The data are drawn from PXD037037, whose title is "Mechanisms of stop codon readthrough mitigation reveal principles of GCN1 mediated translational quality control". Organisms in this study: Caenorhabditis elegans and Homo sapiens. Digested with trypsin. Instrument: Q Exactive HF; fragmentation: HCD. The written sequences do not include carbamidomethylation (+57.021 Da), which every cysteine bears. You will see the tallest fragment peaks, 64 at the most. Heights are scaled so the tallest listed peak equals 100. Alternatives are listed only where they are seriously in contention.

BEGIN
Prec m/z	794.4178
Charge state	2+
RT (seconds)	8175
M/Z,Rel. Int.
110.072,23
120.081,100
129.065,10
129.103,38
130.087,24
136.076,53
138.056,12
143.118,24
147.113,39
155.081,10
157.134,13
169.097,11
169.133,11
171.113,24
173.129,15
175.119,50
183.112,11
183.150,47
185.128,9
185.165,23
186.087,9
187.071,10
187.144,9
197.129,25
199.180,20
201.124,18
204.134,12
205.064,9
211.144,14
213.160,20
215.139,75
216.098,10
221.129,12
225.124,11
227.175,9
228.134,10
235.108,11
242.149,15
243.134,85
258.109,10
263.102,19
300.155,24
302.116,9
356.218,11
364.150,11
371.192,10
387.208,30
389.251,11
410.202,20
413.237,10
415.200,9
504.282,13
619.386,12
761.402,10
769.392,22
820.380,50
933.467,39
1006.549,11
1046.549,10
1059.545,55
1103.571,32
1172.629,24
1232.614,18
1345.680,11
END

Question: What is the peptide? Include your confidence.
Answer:
#1 LELEGLISNDDTIR	99%

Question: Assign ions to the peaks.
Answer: 175.119 [y1], 215.139 [a2], 225.124 [b2-H2O], 243.134 [b2], 300.155 [internal-LEG], 356.218 [b3], 389.251 [y3], 413.237 [internal-LEGL], 504.282 [y4], 820.380 [y7], 933.467 [y8], 1046.549 [y9], 1103.571 [y10], 1232.614 [y11]

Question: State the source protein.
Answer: Transient receptor potential cation channel subfamily A member 1 homolog (trpa-1, Q18297, Caenorhabditis elegans), residues 12 to 25 (not unique: other genes encoding it, 1).

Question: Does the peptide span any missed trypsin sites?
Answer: Zero missed sites.

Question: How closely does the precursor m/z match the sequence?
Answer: The error is +3.7 ppm, given a calculated m/z of 794.4149.

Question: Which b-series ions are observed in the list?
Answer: b2 and b3.